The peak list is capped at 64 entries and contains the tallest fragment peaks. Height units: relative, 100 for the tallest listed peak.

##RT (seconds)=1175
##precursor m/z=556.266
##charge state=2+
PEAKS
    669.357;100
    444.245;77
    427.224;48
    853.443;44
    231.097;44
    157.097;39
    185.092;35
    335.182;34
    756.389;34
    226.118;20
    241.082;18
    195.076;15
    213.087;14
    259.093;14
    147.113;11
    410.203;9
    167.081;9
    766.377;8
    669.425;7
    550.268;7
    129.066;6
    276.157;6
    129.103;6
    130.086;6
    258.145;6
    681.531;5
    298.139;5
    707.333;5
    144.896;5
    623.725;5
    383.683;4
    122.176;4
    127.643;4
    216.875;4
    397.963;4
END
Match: EEPSPQPAEK
Probability: 99%
Molecular formula: C47H74N12O19
Calculated mass: 1110.5193 Da
Bond coverage: 6 of 9
Species: Trichoplusia ni
Measured neutral mass: 1110.517 Da
Annotated peaks: 147.113 y1 | 276.157 y2 | 444.245 y4 | 669.357 y6 | 335.182 y6++ | 756.389 y7 | 853.443 y8 | 427.224 y8++ | 259.093 b2 | 129.103 y1-H2O | 130.086 y1-NH3 | 258.145 y2-H2O | 241.082 b2-H2O | 231.097 a2 | 157.097 int(PS-CO) | 167.081 int(PS-H2O) | 185.092 int(PS) | 226.118 int(PQ) | 298.139 int(PAE) | 410.203 int(PSPQ)

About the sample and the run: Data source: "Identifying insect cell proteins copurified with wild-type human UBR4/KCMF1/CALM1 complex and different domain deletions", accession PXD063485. The biological material was derived from Trichoplusia ni. Conditions of this sample: strain: High Five cells; material: purified recombinant human UBR4/KCMF1/CALM1 complex with copurified insect proteins; extract: HisTrap affinity and size-exclusion purification. Digest: trypsin. Fragmentation by HCD; spectra measured on Orbitrap Exploris 480.